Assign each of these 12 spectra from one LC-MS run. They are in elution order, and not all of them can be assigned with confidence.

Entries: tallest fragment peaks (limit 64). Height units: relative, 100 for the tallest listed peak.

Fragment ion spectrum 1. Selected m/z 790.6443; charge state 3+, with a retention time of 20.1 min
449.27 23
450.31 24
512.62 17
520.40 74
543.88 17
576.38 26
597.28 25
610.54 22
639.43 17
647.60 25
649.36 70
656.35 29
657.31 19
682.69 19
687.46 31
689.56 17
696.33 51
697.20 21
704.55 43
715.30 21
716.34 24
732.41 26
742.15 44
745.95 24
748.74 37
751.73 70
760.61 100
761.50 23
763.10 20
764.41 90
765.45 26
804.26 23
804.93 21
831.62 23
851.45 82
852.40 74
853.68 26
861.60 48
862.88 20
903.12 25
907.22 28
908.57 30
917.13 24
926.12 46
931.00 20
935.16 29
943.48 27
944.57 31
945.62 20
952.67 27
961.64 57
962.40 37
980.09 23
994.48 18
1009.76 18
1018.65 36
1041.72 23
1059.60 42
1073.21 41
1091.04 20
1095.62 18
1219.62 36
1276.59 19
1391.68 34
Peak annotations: 449.27 is y3 +NC[Carbamidomethyl]R; 520.40 is y4 +A; 649.36 is y5 +E; 764.41 is y6 +D; 851.45 is y7 +S; 576.38 is y10 2+ +GDQ; 656.35 is y11 2+ +C[Carbamidomethyl]; 994.48 is y17 2+; 944.57 is b8; 1059.60 is b9 +D; 1219.62 is b10 +C[Carbamidomethyl]; 610.54 is b10 2+; 1276.59 is b11 +G; 1391.68 is b12 +D; 696.33 is b12 2+; 760.61 is b13 2+ +Q; 804.26 is b14 2+ +S; 861.60 is b15 2+ +D; 926.12 is b16 2+ +E; 961.64 is b17 2+ +A; 1018.65 is b18 2+ +N; 917.13 is b16-H2O 2+; 952.67 is b17-H2O 2+; 687.46 is b12-H2O 2+ or a6; 765.45 is y6 M+1; 945.62 is b8 M+1
Proposed peptide: RLLC[Carbamidomethyl]N[Deamidated]GDNDC[Carbamidomethyl]GDQSDEANC[Carbamidomethyl]R
Confidence: medium
Next best: RLLC[Carbamidomethyl]NGDN[Deamidated]DC[Carbamidomethyl]GDQSDEANC[Carbamidomethyl]R (very low)

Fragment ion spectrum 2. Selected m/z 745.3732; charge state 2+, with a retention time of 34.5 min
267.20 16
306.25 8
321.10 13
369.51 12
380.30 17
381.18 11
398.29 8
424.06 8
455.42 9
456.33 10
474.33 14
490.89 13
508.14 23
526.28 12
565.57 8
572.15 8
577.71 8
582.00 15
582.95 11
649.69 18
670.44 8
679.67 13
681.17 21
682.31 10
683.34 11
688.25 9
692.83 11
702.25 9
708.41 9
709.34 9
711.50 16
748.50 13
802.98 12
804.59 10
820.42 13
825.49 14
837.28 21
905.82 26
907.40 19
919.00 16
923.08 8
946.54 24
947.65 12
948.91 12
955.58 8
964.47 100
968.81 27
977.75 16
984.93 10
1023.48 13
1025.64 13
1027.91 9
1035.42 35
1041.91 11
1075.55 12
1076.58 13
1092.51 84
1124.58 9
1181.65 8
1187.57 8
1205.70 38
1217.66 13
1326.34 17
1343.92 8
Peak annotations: 820.42 is y7; 907.40 is y8 +S; 964.47 is y9 +G; 1035.42 is y10 +A; 1092.51 is y11 +G; 1205.70 is y12 +L; 398.29 is b3 +[Formyl]-KQL; 455.42 is b4 +G; 526.28 is b5 +A; 670.44 is b7 +GS; 1187.57 is y12-H2O; 267.20 is b2-H2O; 380.30 is b3-H2O; 1023.48 is b10-H2O
Proposed peptide: [Formyl]-KQLGAGSIEEC[Carbamidomethyl]AAK
Confidence: medium

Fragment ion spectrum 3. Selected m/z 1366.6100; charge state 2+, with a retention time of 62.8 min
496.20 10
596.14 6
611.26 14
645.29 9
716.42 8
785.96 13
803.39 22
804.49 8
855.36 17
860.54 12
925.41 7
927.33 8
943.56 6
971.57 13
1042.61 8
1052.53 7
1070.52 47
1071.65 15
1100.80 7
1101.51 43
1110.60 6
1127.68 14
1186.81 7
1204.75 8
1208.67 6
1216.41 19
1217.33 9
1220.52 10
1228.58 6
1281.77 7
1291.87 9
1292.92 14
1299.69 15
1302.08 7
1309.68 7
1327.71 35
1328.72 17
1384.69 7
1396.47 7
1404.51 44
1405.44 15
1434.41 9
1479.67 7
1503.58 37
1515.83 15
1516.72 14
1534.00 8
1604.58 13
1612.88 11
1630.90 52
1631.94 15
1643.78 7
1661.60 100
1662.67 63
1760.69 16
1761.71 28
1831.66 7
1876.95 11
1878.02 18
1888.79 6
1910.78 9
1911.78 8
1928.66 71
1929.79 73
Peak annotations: 496.20 is y4; 611.26 is y5 +D; 855.36 is y7 +ED; 1101.51 is y9 +MD; 1216.41 is y10 +D; 1404.51 is y12 +GM; 1503.58 is y13 +V; 1604.58 is y14 +T; 1661.60 is y15 +G; 1760.69 is y16 +V; 1831.66 is y17 +A; 1928.66 is y18 +P; 1302.08 is y26 2+; 645.29 is b7; 716.42 is b8 +A; 803.39 is b9 +S; 971.57 is b11 +PA; 1070.52 is b12 +V; 1127.68 is b13 +G; 1228.58 is b14 +T; 1327.71 is b15 +V; 1384.69 is b16 +G; 1515.83 is b17 +M; 1630.90 is b18 +D; 1761.71 is b19 +M; 1876.95 is b20 +D; 1910.78 is y18-H2O; 1052.53 is b12-H2O; 1110.60 is b13-NH3; 1309.68 is b15-H2O; 1612.88 is b18-H2O; 943.56 is a11; 1042.61 is a12; 1299.69 is a15; 804.49 is b9 M+1; 1071.65 is b12 M+1; 1217.33 is y10 M+1; 1328.72 is b15 M+1; 1405.44 is y12 M+1; 1516.72 is b17 M+1; 1631.94 is b18 M+1; 1662.67 is y15 M+1; 1929.79 is y18 M+1
Proposed peptide: KGISTSAASPAVGTVGMDMDEDDDFSK selected as M+1
Confidence: high
PTMs: none
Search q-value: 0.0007

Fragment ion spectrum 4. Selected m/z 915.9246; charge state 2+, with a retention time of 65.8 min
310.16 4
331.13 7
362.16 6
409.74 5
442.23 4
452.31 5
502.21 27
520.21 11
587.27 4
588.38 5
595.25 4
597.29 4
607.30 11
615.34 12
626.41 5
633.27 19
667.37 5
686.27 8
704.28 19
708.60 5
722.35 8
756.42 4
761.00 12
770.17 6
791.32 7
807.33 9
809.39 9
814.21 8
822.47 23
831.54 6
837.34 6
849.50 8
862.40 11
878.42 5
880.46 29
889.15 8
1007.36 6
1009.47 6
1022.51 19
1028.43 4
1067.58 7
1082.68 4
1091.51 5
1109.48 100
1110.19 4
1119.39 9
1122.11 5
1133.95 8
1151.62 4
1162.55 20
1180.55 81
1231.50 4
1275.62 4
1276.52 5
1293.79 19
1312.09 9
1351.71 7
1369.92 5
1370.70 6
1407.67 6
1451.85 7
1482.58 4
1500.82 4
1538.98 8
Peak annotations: 331.13 is y3 +N[Ammonia-loss]SK; 607.30 is y5 +YL; 822.47 is y7 +NT; 1022.51 is y9 +EA; 1109.48 is y10 +S; 1180.55 is y11 +A; 1293.79 is y12 +I; 1451.85 is y14 +GT; 722.35 is b7; 809.39 is b8 +S; 1009.47 is b10 +EA; 1500.82 is b14; 1091.51 is y10-H2O; 1162.55 is y11-H2O; 1275.62 is y12-H2O; 761.00 is y15-H2O 2+; 362.16 is b3-H2O; 520.21 is b5-H2O; 633.27 is b6-H2O; 704.28 is b7-H2O; 791.32 is b8-H2O; 1370.70 is b13-NH3
Proposed peptide: EYSGTIASEANTYLN[Ammonia-loss]SK
Confidence: medium

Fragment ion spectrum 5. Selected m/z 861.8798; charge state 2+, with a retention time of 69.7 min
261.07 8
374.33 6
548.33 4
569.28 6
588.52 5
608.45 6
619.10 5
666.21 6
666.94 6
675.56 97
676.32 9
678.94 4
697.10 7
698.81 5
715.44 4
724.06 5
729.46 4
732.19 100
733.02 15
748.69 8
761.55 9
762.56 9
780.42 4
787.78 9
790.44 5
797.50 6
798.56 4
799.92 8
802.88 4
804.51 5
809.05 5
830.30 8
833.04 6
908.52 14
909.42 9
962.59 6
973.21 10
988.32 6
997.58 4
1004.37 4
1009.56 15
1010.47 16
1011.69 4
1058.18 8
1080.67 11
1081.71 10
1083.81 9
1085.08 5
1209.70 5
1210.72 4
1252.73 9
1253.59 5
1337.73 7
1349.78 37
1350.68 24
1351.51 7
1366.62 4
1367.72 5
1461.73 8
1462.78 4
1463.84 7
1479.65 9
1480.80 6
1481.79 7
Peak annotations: 1009.56 is y8; 1252.73 is y10 +DQ; 1349.78 is y11 +P; 675.56 is y11 2+; 261.07 is b2 +ME; 374.33 is b3 +L; 715.44 is y6-NH3; 732.19 is y12 2+ or y6; 1253.59 is y10 M+1; 1350.68 is y11 M+1
Proposed peptide: MELPDQYNYGMYAK
Confidence: medium

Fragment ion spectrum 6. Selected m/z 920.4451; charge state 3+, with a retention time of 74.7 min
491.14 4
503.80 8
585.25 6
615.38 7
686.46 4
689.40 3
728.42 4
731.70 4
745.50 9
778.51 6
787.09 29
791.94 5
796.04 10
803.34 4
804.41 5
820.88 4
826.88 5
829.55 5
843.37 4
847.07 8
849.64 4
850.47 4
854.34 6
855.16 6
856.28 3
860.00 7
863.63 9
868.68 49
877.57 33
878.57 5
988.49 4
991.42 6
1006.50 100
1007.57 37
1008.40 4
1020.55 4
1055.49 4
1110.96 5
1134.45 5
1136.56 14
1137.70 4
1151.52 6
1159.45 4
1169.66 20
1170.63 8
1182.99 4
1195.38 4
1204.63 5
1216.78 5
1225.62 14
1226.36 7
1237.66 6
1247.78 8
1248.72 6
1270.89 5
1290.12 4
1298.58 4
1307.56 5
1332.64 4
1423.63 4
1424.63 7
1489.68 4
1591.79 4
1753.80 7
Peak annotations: 1006.50 is y9; 503.80 is y9 2+; 1169.66 is y10 +Y; 615.38 is b5; 728.42 is b6 +L; 829.55 is b7 +T; 1489.68 is b13; 745.50 is b13 2+; 796.04 is b14 2+ +T; 1753.80 is b15 +Y; 877.57 is b15 2+; 1225.62 is b22 2+; 988.49 is y9-H2O; 1151.52 is y10-H2O; 787.09 is b14-H2O 2+; 868.68 is b15-H2O 2+; 1007.57 is y9 M+1; 1170.63 is y10 M+1
Proposed peptide: RN[Deamidated]TEILTGSWSDQTYPEGTQAIYK
Confidence: fairly high
PTMs: deamidation on N2

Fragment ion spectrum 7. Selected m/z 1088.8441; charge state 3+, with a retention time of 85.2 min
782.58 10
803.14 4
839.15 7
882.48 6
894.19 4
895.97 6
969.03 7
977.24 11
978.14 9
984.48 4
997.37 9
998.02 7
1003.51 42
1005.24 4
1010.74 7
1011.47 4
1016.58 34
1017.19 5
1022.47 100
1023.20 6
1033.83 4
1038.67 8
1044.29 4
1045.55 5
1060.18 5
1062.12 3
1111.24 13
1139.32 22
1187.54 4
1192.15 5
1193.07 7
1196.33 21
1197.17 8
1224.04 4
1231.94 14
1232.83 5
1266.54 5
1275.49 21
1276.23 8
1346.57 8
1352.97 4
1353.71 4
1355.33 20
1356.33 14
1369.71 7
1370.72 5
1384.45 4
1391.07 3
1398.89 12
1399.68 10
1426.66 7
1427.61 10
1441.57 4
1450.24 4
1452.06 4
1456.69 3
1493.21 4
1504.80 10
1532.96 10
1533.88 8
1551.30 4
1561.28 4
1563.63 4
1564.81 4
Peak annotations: 882.48 is y7; 1369.71 is y11; 1426.66 is y12 +G; 1563.63 is y13 +H; 782.58 is y13 2+; 977.24 is y16 2+ +YLI; 1062.12 is y18 2+ +GL; 1139.32 is y20 2+ +GP; 1196.33 is y21 2+ +N; 1231.94 is y22 2+ +A; 1275.49 is y23 2+ +S; 1355.33 is y24 2+ +C[Carbamidomethyl]; 1398.89 is y25 2+ +S; 1003.51 is y27 3+ +PN; 1532.96 is y28 2+ +G; 1022.47 is y28 3+; 1192.15 is b23 2+; 1353.71 is b25 2+ +C[Carbamidomethyl]Y; 997.37 is b20 2+ or y27-H2O 3+; 1016.58 is y28-H2O 3+ or y28-NH3 3+; 1346.57 is y24-NH3 2+ or y24-H2O 2+; 1370.72 is y11 M+1; 1564.81 is y13 M+1
Proposed peptide: SLGPNSC[Carbamidomethyl]SANGPGLYLIHGPNLYC[Carbamidomethyl]YSD[Dehydrated]VEK
Confidence: low
Next best: SLGPNSC[Carbamidomethyl]SANGPGLYLIHGPNLYC[Carbamidomethyl]YS[Dehydrated]DVEK (very low); SLGPNSC[Carbamidomethyl]SANGPGLYLIHGPNLYC[Carbamidomethyl]YSDVE[Dehydrated]K (very low)

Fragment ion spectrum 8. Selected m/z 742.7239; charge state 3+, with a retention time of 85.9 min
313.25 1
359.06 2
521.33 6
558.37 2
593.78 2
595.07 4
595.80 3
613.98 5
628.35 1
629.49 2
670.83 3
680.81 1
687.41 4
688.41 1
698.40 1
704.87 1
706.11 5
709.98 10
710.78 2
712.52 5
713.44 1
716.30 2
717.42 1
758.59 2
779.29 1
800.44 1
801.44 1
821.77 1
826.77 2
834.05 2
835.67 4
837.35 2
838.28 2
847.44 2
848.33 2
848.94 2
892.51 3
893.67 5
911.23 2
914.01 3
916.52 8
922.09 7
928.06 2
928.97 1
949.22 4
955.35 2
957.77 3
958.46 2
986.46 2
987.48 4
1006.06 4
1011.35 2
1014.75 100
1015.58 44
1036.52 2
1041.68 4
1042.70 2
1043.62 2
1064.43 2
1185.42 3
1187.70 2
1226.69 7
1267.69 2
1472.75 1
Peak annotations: 1041.68 is y9; 521.33 is y9 2+; 595.07 is y10 2+ +F; 687.41 is y12 2+ +GQ; 835.67 is y15 2+ +AKP; 595.80 is y16 3+ +D; 957.77 is y17 2+ +E; 1014.75 is y19 2+ +GG; 1064.43 is y20 2+ +V; 709.98 is y20 3+; 1185.42 is b12; 892.51 is b10-H2O; 1042.70 is y9 M+1
Proposed peptide: VVGGEDAKPGQFPWQ[Deamidated]VVLNGK
Confidence: low
Next best: VVGGEDAKPGQFPWQVVLN[Deamidated]GK (low)

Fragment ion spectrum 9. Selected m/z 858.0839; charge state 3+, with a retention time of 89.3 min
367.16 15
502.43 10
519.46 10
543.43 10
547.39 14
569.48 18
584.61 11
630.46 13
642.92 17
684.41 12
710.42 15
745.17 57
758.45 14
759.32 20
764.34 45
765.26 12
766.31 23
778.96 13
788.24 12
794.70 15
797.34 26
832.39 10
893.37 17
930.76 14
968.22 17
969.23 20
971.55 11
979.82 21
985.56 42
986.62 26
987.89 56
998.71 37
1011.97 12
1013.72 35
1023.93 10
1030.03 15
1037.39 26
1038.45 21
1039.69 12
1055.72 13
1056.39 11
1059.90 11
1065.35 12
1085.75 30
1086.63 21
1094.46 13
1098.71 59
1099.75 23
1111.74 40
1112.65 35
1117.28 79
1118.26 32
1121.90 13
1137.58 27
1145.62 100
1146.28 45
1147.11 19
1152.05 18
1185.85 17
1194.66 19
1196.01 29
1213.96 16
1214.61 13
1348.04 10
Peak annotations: 547.39 is y5; 710.42 is y6 +Y; 998.71 is y8 +C[Carbamidomethyl]Q; 1085.75 is y9 +S; 794.70 is y14 2+; 684.41 is b6; 985.56 is b9 +STL; 1098.71 is b10 +I; 1185.85 is b11 +S; 788.24 is b15 2+; 1013.72 is b18 2+ +C[Carbamidomethyl]QY; 1213.96 is b22 2+; 584.61 is b11-H2O 2+; 1111.74 is b20-H2O 2+; 543.43 is y9 2+ or a5; 986.62 is b9 M+1; 1086.63 is y9 M+1; 1099.75 is b10 M+1
Proposed peptide: [Formyl]-GMTRPLSTLISSSQSC[Carbamidomethyl]QYTLDAK
Confidence: very low

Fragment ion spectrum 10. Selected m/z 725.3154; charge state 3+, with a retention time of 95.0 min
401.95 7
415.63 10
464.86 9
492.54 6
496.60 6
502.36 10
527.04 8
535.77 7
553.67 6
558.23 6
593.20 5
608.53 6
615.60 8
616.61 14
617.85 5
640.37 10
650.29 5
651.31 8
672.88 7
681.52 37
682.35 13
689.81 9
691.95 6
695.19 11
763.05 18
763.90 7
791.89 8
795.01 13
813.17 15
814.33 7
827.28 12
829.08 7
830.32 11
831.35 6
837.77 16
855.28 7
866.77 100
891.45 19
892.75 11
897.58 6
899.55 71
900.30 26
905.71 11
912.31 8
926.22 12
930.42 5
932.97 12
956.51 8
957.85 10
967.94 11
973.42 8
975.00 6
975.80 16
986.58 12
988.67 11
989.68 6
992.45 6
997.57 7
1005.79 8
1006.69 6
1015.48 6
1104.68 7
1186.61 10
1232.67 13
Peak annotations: 593.20 is y5; 650.29 is y6 +G; 813.17 is y7 +Y; 502.36 is b5; 1104.68 is b10; 1232.67 is b11 +Q; 681.52 is b12 2+ +E; 763.05 is b13 2+ +Y; 1005.79 is b18-H2O 2+; 814.33 is y7 M+1
Proposed peptide: AAC[Carbamidomethyl]AQLNDFLQEYGTQGC[Carbamidomethyl]Q
Confidence: fairly high
PTMs: carbamidomethylation on C3 and carbamidomethylation on C18
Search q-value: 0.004

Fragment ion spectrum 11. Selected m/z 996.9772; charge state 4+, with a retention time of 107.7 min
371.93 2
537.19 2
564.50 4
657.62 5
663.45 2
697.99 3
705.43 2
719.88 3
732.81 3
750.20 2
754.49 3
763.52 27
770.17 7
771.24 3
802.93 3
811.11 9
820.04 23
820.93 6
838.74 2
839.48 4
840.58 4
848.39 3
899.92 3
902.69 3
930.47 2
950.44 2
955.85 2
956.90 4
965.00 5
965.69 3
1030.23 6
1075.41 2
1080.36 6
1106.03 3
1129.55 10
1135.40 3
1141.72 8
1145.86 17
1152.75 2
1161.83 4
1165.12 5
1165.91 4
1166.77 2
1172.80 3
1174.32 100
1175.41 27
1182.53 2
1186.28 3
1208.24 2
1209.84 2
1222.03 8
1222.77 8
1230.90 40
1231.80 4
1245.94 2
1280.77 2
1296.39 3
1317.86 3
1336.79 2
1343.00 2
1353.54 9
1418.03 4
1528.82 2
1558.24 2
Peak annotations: 930.47 is y15 2+; 1145.86 is y19 2+; 1174.32 is y20 2+ +G; 1230.90 is y21 2+ +I; 1296.39 is y22 2+ +M; 1353.54 is y23 2+ +N[Deamidated]; 564.50 is b5; 697.99 is b13 2+; 763.52 is b14 2+ +M; 820.04 is b15 2+ +I; 848.39 is b16 2+ +G; 811.11 is b15-H2O 2+
Proposed peptide: HLIVTPSGC[Carbamidomethyl]GEQN[Deamidated]MIGMTPTVIAVHYLDETEQWEK
Confidence: very low
Next best: HLIVTPSGC[Carbamidomethyl]GEQNMIGMTPTVIAVHYLDETEQ[Deamidated]WEK (very low); HLIVTPSGC[Carbamidomethyl]GEQ[Deamidated]NMIGMTPTVIAVHYLDETEQWEK (very low)

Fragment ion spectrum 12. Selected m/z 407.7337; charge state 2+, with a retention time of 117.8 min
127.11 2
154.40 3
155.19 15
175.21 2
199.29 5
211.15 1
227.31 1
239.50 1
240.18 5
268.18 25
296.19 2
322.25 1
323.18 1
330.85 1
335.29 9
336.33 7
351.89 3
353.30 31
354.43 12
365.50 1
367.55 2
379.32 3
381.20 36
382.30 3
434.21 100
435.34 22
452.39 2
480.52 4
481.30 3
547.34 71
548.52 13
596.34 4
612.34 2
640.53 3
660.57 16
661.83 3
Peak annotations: 175.21 is y1 +R; 335.29 is y2 +C[Carbamidomethyl]; 434.21 is y3 +V; 547.34 is y4 +I; 660.57 is y5 +L; 379.32 is y6 2+ +P; 155.19 is b2 +GP; 268.18 is b3 +L; 381.20 is b4 +I; 480.52 is b5 +V; 640.53 is b6 +C[Carbamidomethyl]; 127.11 is a2; 240.18 is a3; 382.30 is b4 M+1; 435.34 is y3 M+1; 548.52 is y4 M+1
Proposed peptide: GPLIVC[Carbamidomethyl]R
Confidence: high
PTMs: carbamidomethylation on C6
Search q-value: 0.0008

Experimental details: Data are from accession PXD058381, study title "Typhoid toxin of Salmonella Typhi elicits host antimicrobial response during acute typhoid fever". The sample under study is from Homo sapiens. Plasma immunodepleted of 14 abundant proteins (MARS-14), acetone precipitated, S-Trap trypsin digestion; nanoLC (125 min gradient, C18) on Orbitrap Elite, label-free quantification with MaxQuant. The sample was digested using trypsin. MS instrument: LTQ Orbitrap Elite | fragmentation: CID. Expect fragment mass errors of up to 0.5 m/z.